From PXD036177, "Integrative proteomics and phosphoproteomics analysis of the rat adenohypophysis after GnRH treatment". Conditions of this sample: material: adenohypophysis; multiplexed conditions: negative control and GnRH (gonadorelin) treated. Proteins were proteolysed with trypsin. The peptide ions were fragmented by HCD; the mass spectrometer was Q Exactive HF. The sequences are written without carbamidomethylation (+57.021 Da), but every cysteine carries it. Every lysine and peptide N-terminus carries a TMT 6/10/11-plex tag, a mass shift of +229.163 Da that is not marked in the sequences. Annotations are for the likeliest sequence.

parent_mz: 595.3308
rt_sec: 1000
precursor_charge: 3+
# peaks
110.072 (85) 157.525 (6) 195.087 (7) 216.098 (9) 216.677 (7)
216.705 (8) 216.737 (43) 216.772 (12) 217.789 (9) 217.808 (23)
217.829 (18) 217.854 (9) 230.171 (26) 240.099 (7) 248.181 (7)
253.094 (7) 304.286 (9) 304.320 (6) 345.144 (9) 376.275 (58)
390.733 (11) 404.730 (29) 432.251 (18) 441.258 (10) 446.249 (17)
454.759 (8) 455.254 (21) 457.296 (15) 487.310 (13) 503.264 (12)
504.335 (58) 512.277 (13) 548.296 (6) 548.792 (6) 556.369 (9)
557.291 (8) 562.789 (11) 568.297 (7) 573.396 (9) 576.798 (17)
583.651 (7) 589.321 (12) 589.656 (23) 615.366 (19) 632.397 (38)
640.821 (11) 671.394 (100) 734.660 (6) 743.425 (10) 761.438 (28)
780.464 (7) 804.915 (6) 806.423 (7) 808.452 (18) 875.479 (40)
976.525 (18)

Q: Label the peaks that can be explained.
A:
110.072	immonium H
216.098	int TN
230.171	whole tag
253.094	int DH
345.144	int TNE
376.275	y1
404.730	b5(2+)
446.249	b6-H2O(2+)
455.254	b6(2+)
457.296	b2
487.310	y2-NH3
503.264	b7-H2O(2+)
504.335	y2
512.277	b7(2+)
548.296	y7-H2O(2+)
548.792	y7-NH3(2+)
556.369	b3
557.291	y7(2+)
576.798	b8(2+)
589.321	prec-H2O(3+)
589.656	prec-NH3(3+)
615.366	y3-NH3
632.397	y3
640.821	b9(2+)
671.394	b4
743.425	y4-H2O
761.438	y4
808.452	b5
875.479	y5
976.525	y6

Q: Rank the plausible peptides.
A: NIVDHTNEQQK
Confidence: confident
Other possibilities: none found

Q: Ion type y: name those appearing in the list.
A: y1, y2, y3, y4, y5, y6 and y7.

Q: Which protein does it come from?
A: Kinesin-like protein (Kif3b, A0ABK0LAF7), residues 480 to 490.